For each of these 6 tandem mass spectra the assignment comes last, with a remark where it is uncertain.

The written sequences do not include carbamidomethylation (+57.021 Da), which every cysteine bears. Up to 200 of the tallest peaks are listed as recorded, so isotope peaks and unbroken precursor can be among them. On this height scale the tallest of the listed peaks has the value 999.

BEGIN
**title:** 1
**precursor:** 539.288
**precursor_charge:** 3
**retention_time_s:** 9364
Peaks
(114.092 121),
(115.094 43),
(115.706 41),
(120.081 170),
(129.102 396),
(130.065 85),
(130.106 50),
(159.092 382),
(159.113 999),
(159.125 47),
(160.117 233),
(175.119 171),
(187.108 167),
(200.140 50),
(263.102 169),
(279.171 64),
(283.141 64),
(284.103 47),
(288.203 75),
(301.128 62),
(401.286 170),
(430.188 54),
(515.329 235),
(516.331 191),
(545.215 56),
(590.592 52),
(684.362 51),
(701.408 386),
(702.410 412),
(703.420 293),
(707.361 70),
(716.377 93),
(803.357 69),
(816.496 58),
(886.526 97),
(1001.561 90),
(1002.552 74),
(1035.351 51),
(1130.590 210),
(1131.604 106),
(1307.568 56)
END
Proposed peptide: SVN[+0.9840]GKEDAIWNLLR (high)
Modified residues: deamidation on N3 | Taxon: Homo sapiens
Peak labels: 159.113 [a2], 701.408 [y5], 159.092 [immonium W], 515.329 [y4], 160.117 [a2 iso1], 175.119 [y1], 401.286 [y3], 187.108 [b2], 288.203 [y2], 301.128 [internal WN]

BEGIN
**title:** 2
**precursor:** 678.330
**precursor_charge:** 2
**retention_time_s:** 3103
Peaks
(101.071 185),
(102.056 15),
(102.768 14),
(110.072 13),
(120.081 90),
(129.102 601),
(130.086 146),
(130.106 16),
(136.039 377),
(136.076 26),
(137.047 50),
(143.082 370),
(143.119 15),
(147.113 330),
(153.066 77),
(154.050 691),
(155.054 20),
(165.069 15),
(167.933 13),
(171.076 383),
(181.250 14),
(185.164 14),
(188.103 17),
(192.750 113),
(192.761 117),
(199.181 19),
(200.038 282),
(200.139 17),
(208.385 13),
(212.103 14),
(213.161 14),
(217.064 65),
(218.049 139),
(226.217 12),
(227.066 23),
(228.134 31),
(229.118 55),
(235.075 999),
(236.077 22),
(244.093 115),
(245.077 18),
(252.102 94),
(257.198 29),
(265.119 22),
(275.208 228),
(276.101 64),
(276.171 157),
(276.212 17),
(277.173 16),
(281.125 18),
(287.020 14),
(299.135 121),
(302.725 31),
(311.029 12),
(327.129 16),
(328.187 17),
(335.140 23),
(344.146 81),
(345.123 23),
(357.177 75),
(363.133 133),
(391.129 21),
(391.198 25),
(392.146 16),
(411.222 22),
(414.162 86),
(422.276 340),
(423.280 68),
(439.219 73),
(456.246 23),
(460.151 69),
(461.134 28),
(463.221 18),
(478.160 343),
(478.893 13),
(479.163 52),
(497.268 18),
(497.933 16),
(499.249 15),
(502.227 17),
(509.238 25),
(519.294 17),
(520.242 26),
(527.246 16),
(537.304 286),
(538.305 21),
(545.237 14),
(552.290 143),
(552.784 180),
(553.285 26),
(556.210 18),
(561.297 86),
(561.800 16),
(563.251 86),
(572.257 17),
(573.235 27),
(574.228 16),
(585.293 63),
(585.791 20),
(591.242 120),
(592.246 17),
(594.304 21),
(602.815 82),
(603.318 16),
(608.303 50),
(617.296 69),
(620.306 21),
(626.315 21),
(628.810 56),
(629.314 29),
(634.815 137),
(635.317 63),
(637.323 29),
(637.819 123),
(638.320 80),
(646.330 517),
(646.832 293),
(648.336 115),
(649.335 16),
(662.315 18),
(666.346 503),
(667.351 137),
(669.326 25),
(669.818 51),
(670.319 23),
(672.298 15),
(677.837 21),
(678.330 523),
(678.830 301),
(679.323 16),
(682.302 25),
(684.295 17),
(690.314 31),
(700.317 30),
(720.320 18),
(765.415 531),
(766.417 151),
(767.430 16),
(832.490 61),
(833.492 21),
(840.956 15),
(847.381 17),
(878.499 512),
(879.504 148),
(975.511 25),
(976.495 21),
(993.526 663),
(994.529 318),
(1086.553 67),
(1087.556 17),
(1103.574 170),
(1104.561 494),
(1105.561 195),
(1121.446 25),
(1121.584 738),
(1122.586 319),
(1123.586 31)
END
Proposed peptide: SM[+15.9949]QDLVEDFKK (very high)
Modified residues: oxidation on M2 | Taxon: Homo sapiens
Peak labels: 235.075 [b2], 1121.584 [y9], 993.526 [y8], 129.102 [y1-H2O], 765.415 [y6], 678.330 [parent^2], 646.330 [parent-CH4SO^2], 878.499 [y7], 666.346 [y5], 1104.561 [y9-NH3], 171.076 [b2-CH4SO], 478.160 [b4], 422.276 [y3], 147.113 [y1], 1122.586 [y9 iso1], 994.529 [y8 iso1], 678.830 [parent^2 iso1], 646.832 [parent-CH4SO^2 iso1], 537.304 [y4], 275.208 [y2], 1105.561 [y9-NH3 iso1], 101.071 [immonium Q], 552.784 [y9-NH3^2], 1103.574 [y9-H2O], 276.171 [internal FK], 766.417 [y6 iso1], 879.504 [y7 iso1], 130.086 [y1-NH3], 552.290 [y9-H2O^2], 634.815 [y10^2], 667.351 [y5 iso1], 363.133 [b3], 299.135 [b3-CH4SO], 591.242 [b5], 648.336 [y5-H2O], 244.093 [internal QD], 120.081 [immonium F], 414.162 [b4-CH4SO], 563.251 [a5], 561.297 [y9^2], 602.815 [y10-CH4SO^2], 344.146 [internal VED], 357.177 [internal QDL], 460.151 [b4-H2O], 423.280 [y3 iso1], 217.064 [b2-H2O], 276.101 [internal M[+15.9949]Q], 635.317 [y10^2 iso1], 229.118 [internal DL], 479.163 [b4 iso1], 669.818 [parent-NH3^2], 690.314 [b6], 1123.586 [y9 iso2], 257.198 [y2-H2O], 461.134 [b4-NH3], 573.235 [b5-H2O], 520.242 [internal EDFK], 553.285 [y9-NH3^2 iso1], 975.511 [y8-H2O], 391.198 [internal DFK], 669.326 [parent-H2O^2], 335.140 [a3], 227.066 [internal ED-H2O], 670.319 [parent-NH3^2 iso1], 456.246 [internal QDLV], 345.123 [b3-H2O], 236.077 [b2 iso1], 538.305 [y4 iso1], 391.129 [internal M[+15.9949]QD], 976.495 [y8-NH3], 626.315 [b6-CH4SO], 497.268 [y8^2], 245.077 [internal ED], 662.315 [a6], 328.187 [internal DLV], 276.212 [y2 iso1], 519.294 [y4-H2O], 592.246 [b5 iso1], 277.173 [internal FK iso1], 603.318 [y10-CH4SO^2 iso1], 130.106 [y1-H2O iso1], 392.146 [internal EDF], 561.800 [y9^2 iso1], 649.335 [y5-H2O iso1], 527.246 [b5-CH4SO], 102.056 [immonium E], 672.298 [b6-H2O], 185.164 [internal LV-CO], 213.161 [internal LV]

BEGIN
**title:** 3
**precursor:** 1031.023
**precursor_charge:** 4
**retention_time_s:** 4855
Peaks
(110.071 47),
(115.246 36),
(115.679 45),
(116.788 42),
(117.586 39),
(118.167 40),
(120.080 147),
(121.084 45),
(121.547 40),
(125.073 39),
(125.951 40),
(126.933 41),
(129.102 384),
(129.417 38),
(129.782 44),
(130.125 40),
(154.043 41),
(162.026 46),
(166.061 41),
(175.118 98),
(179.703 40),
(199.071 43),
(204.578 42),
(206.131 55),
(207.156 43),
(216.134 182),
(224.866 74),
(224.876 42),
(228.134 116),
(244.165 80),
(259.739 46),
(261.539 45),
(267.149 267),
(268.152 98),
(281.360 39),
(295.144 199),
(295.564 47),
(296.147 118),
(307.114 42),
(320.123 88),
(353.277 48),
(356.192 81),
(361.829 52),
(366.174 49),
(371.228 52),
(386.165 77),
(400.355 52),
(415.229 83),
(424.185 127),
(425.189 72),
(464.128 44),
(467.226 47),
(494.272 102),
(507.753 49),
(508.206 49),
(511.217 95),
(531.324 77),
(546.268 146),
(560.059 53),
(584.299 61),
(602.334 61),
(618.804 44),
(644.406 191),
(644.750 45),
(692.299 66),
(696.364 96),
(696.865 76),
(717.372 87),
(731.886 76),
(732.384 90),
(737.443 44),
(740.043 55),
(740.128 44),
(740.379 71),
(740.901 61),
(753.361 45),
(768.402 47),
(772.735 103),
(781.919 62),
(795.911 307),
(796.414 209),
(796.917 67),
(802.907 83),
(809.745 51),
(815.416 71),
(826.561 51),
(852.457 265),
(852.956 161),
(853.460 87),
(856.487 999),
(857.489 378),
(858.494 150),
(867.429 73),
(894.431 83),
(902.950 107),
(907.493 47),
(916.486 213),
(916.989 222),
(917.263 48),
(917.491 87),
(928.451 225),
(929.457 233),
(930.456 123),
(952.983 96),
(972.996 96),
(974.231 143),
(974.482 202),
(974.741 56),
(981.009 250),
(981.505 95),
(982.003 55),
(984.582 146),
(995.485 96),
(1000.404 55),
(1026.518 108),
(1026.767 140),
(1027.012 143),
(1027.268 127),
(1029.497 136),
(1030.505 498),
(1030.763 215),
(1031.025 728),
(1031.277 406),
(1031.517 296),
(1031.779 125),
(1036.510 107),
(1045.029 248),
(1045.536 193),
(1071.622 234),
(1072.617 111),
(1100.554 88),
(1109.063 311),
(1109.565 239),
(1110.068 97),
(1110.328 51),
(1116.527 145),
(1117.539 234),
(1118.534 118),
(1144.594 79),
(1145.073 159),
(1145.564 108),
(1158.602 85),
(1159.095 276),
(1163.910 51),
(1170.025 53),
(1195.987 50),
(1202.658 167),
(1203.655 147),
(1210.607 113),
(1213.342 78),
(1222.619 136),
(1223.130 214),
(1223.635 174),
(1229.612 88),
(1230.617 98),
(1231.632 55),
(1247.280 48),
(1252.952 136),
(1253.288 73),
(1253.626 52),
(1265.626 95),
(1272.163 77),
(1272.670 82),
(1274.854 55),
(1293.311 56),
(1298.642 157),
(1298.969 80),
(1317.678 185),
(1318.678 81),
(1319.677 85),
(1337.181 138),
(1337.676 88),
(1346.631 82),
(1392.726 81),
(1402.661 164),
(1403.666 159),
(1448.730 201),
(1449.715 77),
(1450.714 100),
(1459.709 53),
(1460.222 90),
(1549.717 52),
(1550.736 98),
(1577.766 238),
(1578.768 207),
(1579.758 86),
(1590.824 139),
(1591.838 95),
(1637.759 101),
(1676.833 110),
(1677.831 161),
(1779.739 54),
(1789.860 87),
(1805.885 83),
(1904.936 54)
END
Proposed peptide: KVHEEEIRELQAQLQEQQVQVEMDMSKPDLTAALR as its M+1 isotope (high)
Modified residues: none | Taxon: Homo sapiens
Peak labels: 856.487 [y8], 857.489 [y8 iso1], 1109.063 [b18^2], 795.911 [b13^2], 1159.095 [b19^2 iso1], 852.457 [b14^2], 981.009 [b16^2], 1045.029 [b17^2], 1109.565 [b18^2 iso1], 1577.766 [y14], 1071.622 [y10], 916.989 [b15^2 iso1], 1223.130 [b20^2 iso1], 916.486 [b15^2], 796.414 [b13^2 iso1], 1578.768 [y14 iso1], 1448.730 [y13], 1045.536 [b17^2 iso1], 644.406 [y6], 1317.678 [y12], 216.134 [internal SK], 1223.635 [b20^2 iso2], 1202.658 [y11], 852.956 [b14^2 iso1], 1677.831 [y15 iso1], 1145.073 [y20^2], 858.494 [y8 iso2], 1203.655 [y11 iso1], 984.582 [y9], 1027.012 [parent-NH3^4 iso2], 1026.767 [parent-NH3^4 iso1], 1590.824 [b13], 1222.619 [b20^2], 1027.268 [parent-NH3^4 iso3], 228.134 [internal QV], 1072.617 [y10 iso1], 1676.833 [y15], 1026.518 [parent-NH3^4], 1145.564 [y20^2 iso1], 1036.510 [b17-NH3^2], 902.950 [y16^2], 772.735 [b19^3], 494.272 [b4], 1450.714 [b24-H2O^2], 175.118 [y1], 1110.068 [b18^2 iso2], 696.364 [b11^2], 1591.838 [b13 iso1], 1265.626 [y22^2], 981.505 [b16^2 iso1], 1460.222 [b24^2 iso1], 732.384 [b12^2 iso1], 1100.554 [b18-NH3^2], 853.460 [b14^2 iso2], 917.491 [b15^2 iso2], 1319.677 [y12 iso2], 1158.602 [b19^2], 894.431 [y16-NH3^2], 1272.670 [b21^2 iso1], 356.192 [internal QQV], 1318.678 [y12 iso1], 1272.163 [b21^2], 531.324 [y5], 386.165 [internal QEQ], 696.865 [b11^2 iso1], 731.886 [b12^2], 815.416 [b20^3], 796.917 [b13^2 iso2], 982.003 [b16^2 iso2], 1459.709 [b24^2], 366.174 [internal VHE], 110.071 [immonium H], 907.493 [b15-H2O^2]

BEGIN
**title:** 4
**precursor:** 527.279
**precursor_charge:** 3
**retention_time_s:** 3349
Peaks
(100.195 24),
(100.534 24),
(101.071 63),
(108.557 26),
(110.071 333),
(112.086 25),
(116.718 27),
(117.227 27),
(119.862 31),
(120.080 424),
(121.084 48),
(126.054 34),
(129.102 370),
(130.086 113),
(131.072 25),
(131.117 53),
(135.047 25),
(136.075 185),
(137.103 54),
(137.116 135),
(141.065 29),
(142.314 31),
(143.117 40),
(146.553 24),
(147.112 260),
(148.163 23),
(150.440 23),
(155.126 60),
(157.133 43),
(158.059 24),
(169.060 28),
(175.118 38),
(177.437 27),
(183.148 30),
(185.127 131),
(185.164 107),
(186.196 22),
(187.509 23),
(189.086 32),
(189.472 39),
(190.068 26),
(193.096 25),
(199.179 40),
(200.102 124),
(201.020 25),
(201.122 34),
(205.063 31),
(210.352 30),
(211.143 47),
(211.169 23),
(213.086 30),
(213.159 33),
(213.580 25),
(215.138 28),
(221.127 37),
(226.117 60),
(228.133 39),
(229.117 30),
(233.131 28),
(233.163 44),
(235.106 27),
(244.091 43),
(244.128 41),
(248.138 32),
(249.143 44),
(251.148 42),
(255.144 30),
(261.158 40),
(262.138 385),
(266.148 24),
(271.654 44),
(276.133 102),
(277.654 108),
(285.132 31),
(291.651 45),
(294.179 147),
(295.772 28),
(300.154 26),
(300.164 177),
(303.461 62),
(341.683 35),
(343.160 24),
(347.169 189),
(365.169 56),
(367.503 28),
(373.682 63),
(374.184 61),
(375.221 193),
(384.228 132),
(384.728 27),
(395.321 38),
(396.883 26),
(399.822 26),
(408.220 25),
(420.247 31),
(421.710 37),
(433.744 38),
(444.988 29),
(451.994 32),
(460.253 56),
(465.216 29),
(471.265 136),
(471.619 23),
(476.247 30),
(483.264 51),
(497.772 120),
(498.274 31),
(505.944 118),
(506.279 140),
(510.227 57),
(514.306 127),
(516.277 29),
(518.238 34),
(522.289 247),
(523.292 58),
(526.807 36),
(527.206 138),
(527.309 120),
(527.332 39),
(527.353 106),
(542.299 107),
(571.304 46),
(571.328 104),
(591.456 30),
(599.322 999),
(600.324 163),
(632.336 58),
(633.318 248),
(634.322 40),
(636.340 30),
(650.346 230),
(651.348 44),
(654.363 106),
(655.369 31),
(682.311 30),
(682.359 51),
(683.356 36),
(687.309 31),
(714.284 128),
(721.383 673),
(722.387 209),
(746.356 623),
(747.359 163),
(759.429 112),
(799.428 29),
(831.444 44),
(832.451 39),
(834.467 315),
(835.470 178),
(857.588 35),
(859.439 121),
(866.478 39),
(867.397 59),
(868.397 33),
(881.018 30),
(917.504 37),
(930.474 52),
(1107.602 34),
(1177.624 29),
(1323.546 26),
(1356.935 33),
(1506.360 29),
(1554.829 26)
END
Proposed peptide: SRINAGM[+15.9949]LAQFIDK (very high)
Modified residues: oxidation on M7 | Taxon: Homo sapiens
Peak labels: 599.322 [b6], 721.383 [y6], 746.356 [b7], 120.080 [immonium F], 262.138 [y2], 129.102 [y1-H2O], 834.467 [y7], 147.112 [y1], 633.318 [y5-NH3], 522.289 [y4], 650.346 [y5], 722.387 [y6 iso1], 375.221 [y3], 347.169 [internal AQF], 835.470 [y7 iso1], 300.164 [b6^2], 600.324 [b6 iso1], 747.359 [b7 iso1], 506.279 [parent-CH4SO^3 iso1], 471.265 [b4], 185.127 [internal LA], 514.306 [a5], 200.102 [internal AQ], 859.439 [b8], 505.944 [parent-CH4SO^3], 130.086 [y1-NH3], 542.299 [b5], 571.328 [a6], 276.133 [internal QF], 373.682 [b7^2], 101.071 [immonium Q], 374.184 [b7^2 iso1], 523.292 [y4 iso1], 632.336 [y5-H2O], 460.253 [internal LAQF], 365.169 [b7-NH3^2], 930.474 [b9], 682.359 [b7-CH4SO], 121.084 [immonium F iso1], 291.651 [b6-NH3^2], 831.444 [a8], 651.348 [y5 iso1], 271.654 [b5^2], 233.163 [internal FI-CO], 157.133 [internal LA-CO], 244.128 [y2-H2O], 634.322 [y5-NH3 iso1], 261.158 [internal FI], 832.451 [a8 iso1], 228.133 [internal IN], 866.478 [b9-CH4SO], 917.504 [y8-CH4SO], 421.710 [b8-NH3^2], 683.356 [b7-CH4SO iso1], 201.122 [internal ID-CO], 248.138 [internal QF-CO], 205.063 [internal GM[+15.9949]], 229.117 [internal ID], 112.086 [immonium R-NH3]

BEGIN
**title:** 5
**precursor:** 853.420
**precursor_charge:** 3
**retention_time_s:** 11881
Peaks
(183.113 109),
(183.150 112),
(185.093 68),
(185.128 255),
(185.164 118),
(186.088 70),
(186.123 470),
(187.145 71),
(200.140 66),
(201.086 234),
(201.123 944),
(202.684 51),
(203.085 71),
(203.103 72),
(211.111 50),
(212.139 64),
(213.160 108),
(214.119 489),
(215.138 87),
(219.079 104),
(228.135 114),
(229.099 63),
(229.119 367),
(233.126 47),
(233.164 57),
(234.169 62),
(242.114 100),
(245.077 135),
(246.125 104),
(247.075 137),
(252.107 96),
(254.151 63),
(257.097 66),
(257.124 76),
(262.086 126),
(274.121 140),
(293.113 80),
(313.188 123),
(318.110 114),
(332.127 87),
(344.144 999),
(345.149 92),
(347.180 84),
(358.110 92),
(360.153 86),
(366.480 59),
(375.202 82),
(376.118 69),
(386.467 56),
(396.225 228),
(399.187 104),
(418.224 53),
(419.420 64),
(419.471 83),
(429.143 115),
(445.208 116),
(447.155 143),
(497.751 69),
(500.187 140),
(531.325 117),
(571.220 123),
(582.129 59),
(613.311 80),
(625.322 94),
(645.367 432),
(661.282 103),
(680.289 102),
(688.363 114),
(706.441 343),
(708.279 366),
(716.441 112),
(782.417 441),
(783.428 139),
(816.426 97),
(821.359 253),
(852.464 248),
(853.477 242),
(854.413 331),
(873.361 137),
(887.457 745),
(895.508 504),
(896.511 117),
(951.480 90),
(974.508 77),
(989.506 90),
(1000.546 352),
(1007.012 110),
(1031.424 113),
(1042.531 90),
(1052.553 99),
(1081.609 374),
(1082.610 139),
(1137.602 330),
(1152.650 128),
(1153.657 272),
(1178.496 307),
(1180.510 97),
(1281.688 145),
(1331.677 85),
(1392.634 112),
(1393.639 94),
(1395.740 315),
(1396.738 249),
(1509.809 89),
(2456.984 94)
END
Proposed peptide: VEDMAELTCLNEASVLHNLKDR as its M+1 isotope (moderate); alternatively VEDMAELTCLN[+0.9840]EASVLHNLKDR (very low)
Deamidation and a 13C precursor both add about 1 Da.
Taxon: Homo sapiens
Peak labels (top candidate): 344.144 [b3], 201.123 [a2], 895.508 [y7], 645.367 [y5], 1081.609 [y9], 229.119 [b2], 1395.740 [y12], 1153.657 [y10 iso1], 1396.738 [y12 iso1], 1281.688 [y11], 447.155 [internal EDMA], 1082.610 [y9 iso1], 1152.650 [y10], 896.511 [y7 iso1], 531.325 [y4], 445.208 [internal MAEL], 318.110 [internal DMA], 1031.424 [b9-H2O], 345.149 [b3 iso1], 332.127 [internal MAE], 376.118 [internal EDM], 211.111 [b2-H2O]

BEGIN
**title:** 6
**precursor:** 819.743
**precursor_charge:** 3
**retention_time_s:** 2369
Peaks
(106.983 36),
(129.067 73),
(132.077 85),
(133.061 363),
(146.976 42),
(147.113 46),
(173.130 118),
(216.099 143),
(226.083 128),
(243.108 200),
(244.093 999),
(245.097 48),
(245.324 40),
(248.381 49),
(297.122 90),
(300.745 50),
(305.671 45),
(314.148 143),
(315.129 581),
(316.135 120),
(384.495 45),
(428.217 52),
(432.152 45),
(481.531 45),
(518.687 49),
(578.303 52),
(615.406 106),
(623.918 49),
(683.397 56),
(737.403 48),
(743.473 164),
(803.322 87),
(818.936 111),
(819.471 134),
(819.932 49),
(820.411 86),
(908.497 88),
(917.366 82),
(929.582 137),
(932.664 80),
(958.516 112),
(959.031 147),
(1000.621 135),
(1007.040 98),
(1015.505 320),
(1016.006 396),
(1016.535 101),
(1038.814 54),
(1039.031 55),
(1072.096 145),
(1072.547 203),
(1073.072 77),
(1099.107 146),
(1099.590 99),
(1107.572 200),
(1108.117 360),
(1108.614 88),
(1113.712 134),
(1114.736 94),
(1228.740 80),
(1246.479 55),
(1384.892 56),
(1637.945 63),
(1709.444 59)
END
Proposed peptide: N[+0.9840]QALNTDNYGHDLASVQALQRK (low); alternatively NQ[+0.9840]ALNTDNYGHDLASVQALQRK (very low); alternatively NQALNTDNYGHDLASVQALQRK as its M+1 isotope (very low)
Taxon: Homo sapiens
Peak labels (top candidate): 244.093 [b2], 315.129 [b3], 1016.006 [y18^2 iso1], 1015.505 [y18^2], 1107.572 [y20^2], 216.099 [a2], 226.083 [b2-H2O], 316.135 [b3 iso1], 615.406 [y5], 297.122 [b3-H2O], 683.397 [y12^2], 428.217 [b4], 245.097 [b2 iso1], 147.113 [y1]

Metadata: The material is from Homo sapiens. Proteolysis was carried out with trypsin. Fragmentation | HCD.